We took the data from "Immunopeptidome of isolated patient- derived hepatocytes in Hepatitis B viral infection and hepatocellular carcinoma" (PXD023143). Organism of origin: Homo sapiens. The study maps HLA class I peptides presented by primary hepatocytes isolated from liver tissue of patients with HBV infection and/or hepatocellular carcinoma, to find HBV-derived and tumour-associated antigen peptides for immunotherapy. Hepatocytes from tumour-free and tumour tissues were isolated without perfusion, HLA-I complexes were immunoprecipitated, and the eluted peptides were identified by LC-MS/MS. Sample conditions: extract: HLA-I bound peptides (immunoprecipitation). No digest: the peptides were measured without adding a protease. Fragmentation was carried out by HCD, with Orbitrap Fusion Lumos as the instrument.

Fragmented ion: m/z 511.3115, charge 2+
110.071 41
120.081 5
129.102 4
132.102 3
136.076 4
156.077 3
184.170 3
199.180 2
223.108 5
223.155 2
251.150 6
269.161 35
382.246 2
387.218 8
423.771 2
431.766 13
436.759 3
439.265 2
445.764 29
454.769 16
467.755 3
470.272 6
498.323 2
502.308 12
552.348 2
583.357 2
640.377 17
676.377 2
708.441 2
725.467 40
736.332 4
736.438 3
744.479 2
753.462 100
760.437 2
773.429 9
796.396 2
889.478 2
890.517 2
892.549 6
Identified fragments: 110.07 imm. H, 132.10 y1, 251.15 y2-H2O, 269.16 y2, 382.25 y3, 436.76 b8-H2O++, 439.27 y4, 445.76 b8++, 470.27 b4, 502.31 p-H2O++, 552.35 y5, 583.36 b5, 640.38 b6, 725.47 a7, 736.44 b7-NH3, 753.46 b7, 890.52 b8
Peptide matches:
1. RLAELGLHL	0.99
Monoisotopic mass: 1020.6080 Da | Precursor error: +0.4 ppm | Share of listed intensity explained: 75% | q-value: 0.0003 | Protein match: Calcium-binding and coiled-coil domain-containing protein 1 (CALCOCO1, Q9P1Z2) | Protein positions: 393-401 | Organism: Homo sapiens | Neutral mass: 1020.608 Da | Residues whose order the peaks leave open: R1-E4